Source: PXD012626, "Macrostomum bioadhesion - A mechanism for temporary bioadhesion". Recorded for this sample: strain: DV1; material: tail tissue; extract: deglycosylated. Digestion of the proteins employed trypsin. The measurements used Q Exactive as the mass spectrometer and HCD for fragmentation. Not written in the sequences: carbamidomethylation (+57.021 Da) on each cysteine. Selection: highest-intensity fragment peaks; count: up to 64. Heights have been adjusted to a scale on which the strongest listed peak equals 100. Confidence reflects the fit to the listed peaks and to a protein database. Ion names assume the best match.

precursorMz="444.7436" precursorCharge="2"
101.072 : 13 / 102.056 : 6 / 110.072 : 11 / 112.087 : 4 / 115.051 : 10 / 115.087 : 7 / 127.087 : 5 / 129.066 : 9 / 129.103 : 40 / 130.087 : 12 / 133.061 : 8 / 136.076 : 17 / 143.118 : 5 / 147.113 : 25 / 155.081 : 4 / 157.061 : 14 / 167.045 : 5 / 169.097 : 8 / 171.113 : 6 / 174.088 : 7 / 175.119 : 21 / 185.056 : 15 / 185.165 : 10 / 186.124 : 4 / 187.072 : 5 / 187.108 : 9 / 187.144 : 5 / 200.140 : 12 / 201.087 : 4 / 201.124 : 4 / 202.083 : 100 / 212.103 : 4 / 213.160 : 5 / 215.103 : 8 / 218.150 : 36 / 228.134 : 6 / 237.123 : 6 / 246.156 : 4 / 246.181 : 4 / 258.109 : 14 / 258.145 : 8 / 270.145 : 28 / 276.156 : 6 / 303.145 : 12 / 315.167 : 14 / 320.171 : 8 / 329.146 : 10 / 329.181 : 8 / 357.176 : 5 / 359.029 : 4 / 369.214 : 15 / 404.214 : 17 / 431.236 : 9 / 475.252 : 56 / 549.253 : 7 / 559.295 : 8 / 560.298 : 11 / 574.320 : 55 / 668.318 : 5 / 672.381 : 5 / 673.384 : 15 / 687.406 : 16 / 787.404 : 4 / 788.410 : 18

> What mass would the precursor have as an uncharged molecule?
887.473 Da, which is the difference m/z − 1.00728 multiplied by 2.

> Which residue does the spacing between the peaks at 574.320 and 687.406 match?
The peaks are 113.086 apart, matching leucine or isoleucine (L/I) with residue mass 113.084.

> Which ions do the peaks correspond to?
202.083 b2, 475.252 y5, 574.320 y6, 129.103 y1-H2O, 218.150 y2, 147.113 y1, 404.214 y4, 687.406 y7, 185.056 b2-NH3, 315.167 b3, 258.109 int(AGE), 101.072 int(AG-CO), 130.087 y1-NH3, 200.140 y2-H2O, 329.146 int(AGEA), 185.165 int(IV-CO), 129.066 int(AG), 329.181 y3-H2O, 174.088 a2, 171.113 int(VA), 102.056 E immonium, 228.134 int(NI), 357.176 int(VAGE), 187.072 int(GE), 143.118 int(VA-CO), 213.160 int(IV), 201.087 int(EA), 201.124 y2-NH3

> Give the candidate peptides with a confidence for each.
{"SNIVAGEAK": 0.99}
Further peaks fit a co-eluting peptide: VDLQQQR (2+), giving 175.119 y1, 215.103 b2, 431.236 y3, 559.295 y4, 672.381 y5, 787.404 y6